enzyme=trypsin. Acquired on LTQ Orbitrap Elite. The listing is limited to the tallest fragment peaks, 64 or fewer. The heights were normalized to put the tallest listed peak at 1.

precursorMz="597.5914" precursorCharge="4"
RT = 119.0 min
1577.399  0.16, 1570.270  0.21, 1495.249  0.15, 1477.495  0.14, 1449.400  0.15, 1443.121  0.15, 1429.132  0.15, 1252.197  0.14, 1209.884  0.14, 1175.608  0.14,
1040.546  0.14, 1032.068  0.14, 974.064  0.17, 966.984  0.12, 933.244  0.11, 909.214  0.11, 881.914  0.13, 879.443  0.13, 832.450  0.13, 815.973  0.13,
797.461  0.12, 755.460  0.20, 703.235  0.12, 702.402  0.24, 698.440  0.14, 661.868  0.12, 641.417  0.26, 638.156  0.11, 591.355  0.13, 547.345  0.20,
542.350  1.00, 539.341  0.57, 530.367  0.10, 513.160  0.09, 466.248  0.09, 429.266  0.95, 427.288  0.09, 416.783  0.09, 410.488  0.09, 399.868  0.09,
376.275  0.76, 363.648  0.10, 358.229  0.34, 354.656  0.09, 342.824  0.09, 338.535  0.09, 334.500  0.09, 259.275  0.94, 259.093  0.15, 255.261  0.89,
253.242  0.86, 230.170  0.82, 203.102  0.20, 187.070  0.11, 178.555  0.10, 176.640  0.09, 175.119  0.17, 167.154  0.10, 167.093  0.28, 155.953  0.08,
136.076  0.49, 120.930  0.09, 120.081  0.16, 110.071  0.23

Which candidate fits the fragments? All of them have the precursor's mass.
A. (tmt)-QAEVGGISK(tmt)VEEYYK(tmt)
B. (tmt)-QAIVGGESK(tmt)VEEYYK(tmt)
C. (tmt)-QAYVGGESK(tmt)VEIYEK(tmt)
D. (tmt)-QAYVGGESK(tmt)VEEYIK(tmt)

B, namely (tmt)-QAIVGGESK(tmt)VEEYYK(tmt). Per candidate, the matched b and y ions number 5 for A, 9 for B, 3 for C and 3 for D.

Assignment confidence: secure, 99%
Identified fragments: 376.275 -> y1+, 539.341 -> y2+, 702.402 -> y3+, 358.229 -> b1+, 429.266 -> b2+, 542.350 -> b3+, 641.417 -> b4+, 698.440 -> b5+, 755.460 -> b6+, 136.076 -> immonium Y, 230.170 -> intact tag